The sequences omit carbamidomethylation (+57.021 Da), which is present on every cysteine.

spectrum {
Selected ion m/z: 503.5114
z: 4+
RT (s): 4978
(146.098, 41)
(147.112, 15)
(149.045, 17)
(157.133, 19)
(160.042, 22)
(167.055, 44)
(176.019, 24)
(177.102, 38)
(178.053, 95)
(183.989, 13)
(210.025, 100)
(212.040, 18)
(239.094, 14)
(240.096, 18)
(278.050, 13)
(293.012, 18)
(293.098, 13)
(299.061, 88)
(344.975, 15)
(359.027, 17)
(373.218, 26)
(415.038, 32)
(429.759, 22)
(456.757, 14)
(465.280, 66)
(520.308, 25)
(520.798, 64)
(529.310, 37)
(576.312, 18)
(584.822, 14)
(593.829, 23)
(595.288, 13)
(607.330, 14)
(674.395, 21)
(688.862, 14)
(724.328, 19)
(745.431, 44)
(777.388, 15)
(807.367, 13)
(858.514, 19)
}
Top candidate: GFKFDETEQALANERKK
Probability: 0.99
Modifications: none; Molecular formula: C88H139N25O29; Precursor mass error: -0.3 ppm; Backbone bonds with an ion: 9 of 16; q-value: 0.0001
Peak identities: 147.11 (y1); 177.10 (a2); 373.22 (y6++); 429.76 (y7++); 465.28 (y8++); 520.31 (y9-H2O++); 520.80 (y9-NH3++); 529.31 (y9++); 584.82 (y10-H2O++); 593.83 (y10++); 595.29 (b5); 674.40 (y5); 724.33 (b6); 745.43 (y6); 807.37 (b7-H2O); 858.51 (y7)

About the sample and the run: Organisms in this study: Homo sapiens and Mus musculus. Digestion enzyme: trypsin. Spectra were acquired on Q Exactive.